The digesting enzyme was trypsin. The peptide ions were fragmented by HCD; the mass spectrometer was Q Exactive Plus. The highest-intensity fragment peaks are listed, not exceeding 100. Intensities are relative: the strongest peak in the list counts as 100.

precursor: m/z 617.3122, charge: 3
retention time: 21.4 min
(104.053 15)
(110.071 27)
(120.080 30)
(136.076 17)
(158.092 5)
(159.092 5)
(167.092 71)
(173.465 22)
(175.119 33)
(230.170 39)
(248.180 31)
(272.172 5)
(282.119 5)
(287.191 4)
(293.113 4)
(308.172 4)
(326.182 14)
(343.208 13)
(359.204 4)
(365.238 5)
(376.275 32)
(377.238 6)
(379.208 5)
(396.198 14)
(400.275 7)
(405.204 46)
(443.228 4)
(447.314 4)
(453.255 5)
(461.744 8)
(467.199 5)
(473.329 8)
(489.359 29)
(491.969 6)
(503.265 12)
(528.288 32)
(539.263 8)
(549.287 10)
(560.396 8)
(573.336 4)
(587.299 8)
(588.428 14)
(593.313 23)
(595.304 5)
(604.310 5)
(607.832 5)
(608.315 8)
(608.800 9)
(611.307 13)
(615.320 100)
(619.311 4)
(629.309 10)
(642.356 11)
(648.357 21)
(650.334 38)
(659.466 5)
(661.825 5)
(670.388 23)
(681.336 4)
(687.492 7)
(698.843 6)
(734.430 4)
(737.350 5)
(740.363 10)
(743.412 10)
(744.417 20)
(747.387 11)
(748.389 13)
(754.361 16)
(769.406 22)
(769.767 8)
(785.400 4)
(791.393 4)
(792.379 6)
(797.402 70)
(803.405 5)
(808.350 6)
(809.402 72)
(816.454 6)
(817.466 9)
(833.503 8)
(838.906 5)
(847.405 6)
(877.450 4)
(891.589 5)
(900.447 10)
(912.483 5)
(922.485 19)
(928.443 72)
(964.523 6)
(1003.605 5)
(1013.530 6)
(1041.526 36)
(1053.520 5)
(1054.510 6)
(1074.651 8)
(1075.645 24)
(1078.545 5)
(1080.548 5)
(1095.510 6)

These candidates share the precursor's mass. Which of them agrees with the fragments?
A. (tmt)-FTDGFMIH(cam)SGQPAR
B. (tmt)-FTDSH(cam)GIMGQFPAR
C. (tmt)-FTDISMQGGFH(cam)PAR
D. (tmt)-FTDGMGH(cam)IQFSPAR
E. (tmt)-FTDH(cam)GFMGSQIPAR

A, namely (tmt)-FTDGFMIH(cam)SGQPAR.

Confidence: 0.90
Peak labels: 175.119 is y1; 343.208 is y3; 528.288 is y5; 615.320 is y6; 809.402 is y7; 405.204 is y7^2; 922.485 is y8; 461.744 is y8^2; 1053.520 is y9; 629.309 is y11^2; 737.350 is y13^2; 377.238 is b1; 593.313 is b3; 650.334 is b4; 797.402 is b5; 928.443 is b6; 1041.526 is b7; 661.825 is b9^2; 754.361 is b11^2; 158.092 is y1-NH3; 326.182 is y3-NH3; 453.255 is y4-H2O; 791.393 is y7-H2O; 792.379 is y7-NH3; 396.198 is y7-H2O^2; 769.406 is a5; 900.447 is a6; 1013.530 is a7; 611.307 is precursor-H2O^3; 282.119 is int H(cam)S; 308.172 is int IH(cam); 467.199 is int H(cam)SGQ; 104.053 is imm M; 110.071 is imm H; 120.080 is imm F; 230.170 is cleaved tag